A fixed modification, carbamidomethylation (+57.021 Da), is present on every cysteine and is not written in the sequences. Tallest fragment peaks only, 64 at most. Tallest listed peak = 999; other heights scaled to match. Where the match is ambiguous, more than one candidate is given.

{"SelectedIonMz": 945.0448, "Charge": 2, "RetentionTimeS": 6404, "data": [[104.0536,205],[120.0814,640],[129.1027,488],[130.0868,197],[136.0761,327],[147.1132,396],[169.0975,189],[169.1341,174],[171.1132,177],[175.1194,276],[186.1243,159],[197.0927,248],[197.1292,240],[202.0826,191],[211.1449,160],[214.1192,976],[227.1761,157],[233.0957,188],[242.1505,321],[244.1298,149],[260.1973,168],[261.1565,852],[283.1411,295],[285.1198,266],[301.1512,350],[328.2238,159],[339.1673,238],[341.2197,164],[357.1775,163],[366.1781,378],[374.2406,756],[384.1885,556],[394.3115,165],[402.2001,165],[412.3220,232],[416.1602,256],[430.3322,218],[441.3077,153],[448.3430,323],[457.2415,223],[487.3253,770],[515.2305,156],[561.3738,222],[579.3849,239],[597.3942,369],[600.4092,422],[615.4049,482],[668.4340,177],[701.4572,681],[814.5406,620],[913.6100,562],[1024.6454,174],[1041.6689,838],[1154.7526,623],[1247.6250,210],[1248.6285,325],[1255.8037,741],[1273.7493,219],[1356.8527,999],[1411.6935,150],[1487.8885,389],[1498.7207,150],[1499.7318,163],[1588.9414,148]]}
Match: VNSTMTTLQVLTLLLNK
Chance of being right: 99%
Also possible: none
Mods: none
Molecular formula: C83H149N21O26S
Mass error: +2.5 ppm
Bonds covered: 15 of 16
Source protein: Ras association domain-containing protein 4 (RASSF4, Q9H2L5)
Location: 193-209
Species: Homo sapiens
Measured neutral mass: 1888.075 Da
Stretches of unproven order: V1-N2
Fragment annotation: 147.1132: y1 | 261.1565: y2 | 374.2406: y3 | 487.3253: y4 | 600.4092: y5 | 701.4572: y6 | 814.5406: y7 | 913.6100: y8 | 1041.6689: y9 | 1154.7526: y10 | 1255.8037: y11 | 1356.8527: y12 | 1487.8885: y13 | 1588.9414: y14 | 214.1192: b2 | 301.1512: b3 | 402.2001: b4 | 129.1027: y1-H2O | 130.0868: y1-NH3 | 244.1298: y2-NH3 | 1024.6454: y9-NH3 | 197.0927: b2-NH3 | 283.1411: b3-H2O | 384.1885: b4-H2O | 515.2305: b5-H2O | 186.1243: a2 | 202.0826: internal NS | 227.1761: internal LL | 233.0957: internal TM | 242.1505: internal LQ | 328.2238: internal LTL | 341.2197: internal LQV | 441.3077: internal LTLL | 104.0536: imm M

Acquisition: The sample analysed here came from Homo sapiens. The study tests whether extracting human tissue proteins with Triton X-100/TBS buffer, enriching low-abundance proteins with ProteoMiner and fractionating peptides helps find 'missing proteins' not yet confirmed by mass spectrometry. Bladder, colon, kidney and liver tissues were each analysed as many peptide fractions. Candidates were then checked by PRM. Recorded for this sample: material: bladder tissue; method: LC-MS/MS, Q Exactive HF. The digestion used trypsin. Fragmentation: HCD.